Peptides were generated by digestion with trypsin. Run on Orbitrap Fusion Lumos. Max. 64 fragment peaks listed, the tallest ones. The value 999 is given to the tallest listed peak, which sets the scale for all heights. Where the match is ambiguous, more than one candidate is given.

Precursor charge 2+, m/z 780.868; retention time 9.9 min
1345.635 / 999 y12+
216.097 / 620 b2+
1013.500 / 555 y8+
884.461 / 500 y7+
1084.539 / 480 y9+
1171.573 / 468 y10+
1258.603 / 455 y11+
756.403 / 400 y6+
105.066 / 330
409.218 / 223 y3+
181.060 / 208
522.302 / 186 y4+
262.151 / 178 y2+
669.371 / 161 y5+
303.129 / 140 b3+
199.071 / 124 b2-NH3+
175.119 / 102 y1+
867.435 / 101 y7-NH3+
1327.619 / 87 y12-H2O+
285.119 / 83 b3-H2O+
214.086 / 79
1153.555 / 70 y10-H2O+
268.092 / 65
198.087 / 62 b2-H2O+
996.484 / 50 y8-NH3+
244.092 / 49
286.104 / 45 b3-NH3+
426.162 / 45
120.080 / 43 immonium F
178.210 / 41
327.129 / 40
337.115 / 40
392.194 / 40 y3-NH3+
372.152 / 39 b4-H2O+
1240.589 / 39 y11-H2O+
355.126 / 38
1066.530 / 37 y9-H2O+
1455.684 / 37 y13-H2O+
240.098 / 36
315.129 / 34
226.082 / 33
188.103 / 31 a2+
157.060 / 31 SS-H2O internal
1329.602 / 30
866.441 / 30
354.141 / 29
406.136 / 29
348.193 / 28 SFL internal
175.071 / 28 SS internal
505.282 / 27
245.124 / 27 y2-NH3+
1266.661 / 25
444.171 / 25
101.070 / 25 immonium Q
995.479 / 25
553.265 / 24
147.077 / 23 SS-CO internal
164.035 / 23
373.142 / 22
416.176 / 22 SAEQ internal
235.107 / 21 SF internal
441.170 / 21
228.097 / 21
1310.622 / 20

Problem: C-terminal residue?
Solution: Arginine (R).

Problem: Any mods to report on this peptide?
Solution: No, nothing to report.

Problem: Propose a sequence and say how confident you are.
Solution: SQSSSAEQSFLFSR
Certainty: 0.99
Other candidates: n/a

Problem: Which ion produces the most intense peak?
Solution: m/z 1345.635, ion y12+, the last 12 residues (SSSAEQSFLFSR), charge 1+.

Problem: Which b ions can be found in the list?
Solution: b2 and b3.

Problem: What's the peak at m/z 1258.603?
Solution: Identity of m/z 1258.603: y11+ - the last 11 residues (SSAEQSFLFSR), charge 1+.

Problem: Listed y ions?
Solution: y1, y2, y3, y4, y5, y6, y7, y8, y9, y10, y11 and y12.